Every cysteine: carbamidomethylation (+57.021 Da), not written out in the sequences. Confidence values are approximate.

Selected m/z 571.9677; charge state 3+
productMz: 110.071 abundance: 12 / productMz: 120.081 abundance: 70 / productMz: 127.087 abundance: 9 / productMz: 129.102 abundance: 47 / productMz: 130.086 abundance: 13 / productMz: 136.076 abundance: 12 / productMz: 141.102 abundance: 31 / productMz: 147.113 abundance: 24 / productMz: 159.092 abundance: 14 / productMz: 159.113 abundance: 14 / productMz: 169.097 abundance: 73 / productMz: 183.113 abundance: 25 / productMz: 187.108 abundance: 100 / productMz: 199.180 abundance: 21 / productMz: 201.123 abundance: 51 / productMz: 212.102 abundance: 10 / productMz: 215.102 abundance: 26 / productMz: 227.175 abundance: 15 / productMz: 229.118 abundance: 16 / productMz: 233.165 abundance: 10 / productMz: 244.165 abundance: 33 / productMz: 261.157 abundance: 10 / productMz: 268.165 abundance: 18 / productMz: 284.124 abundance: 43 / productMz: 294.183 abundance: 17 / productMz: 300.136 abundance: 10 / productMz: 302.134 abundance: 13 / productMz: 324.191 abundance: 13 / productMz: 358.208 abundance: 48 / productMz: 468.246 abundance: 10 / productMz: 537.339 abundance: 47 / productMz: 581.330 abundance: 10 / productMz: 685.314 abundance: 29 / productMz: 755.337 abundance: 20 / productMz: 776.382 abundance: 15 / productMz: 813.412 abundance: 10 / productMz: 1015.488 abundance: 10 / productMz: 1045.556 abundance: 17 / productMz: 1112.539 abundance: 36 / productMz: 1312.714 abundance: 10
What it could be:
* EVLLFPAMKPDDPNK | 99%
Mods: none; Molecular formula: C78H124N18O23S; Calculated mass: 1712.8807 Da; Error: +0.3 ppm; Share of listed intensity explained: 38%; Cleavages seen: 8 of 14; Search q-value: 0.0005; Taxon: Spodoptera frugiperda; Residues the ladder does not order: E1-V2, L3-F5, A7-M8, P10-D12
Ions assigned: 147.11 y1, 261.16 y2, 358.21 y3, 685.31 y6, 813.41 y7, 1015.49 y9, 1112.54 y10, 229.12 b2, 129.10 y1-H2O, 130.09 y1-NH3, 324.19 b3-H2O, 201.12 a2, 300.14 int. PAM, 120.08 imm. F

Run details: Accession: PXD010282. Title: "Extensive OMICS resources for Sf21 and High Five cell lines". The study covers Spodoptera frugiperda and Trichoplusia ni. Conditions of this sample: strain: Sf21; material: cells; extract: tryptic peptides, high pH reversed-phase prefractionated; method: MaxQuant Andromeda peak list, HCD FTMS. Enzymatic digestion was performed using trypsin. Fragment peaks have been charge-reduced to 1+ wherever their charge could be determined.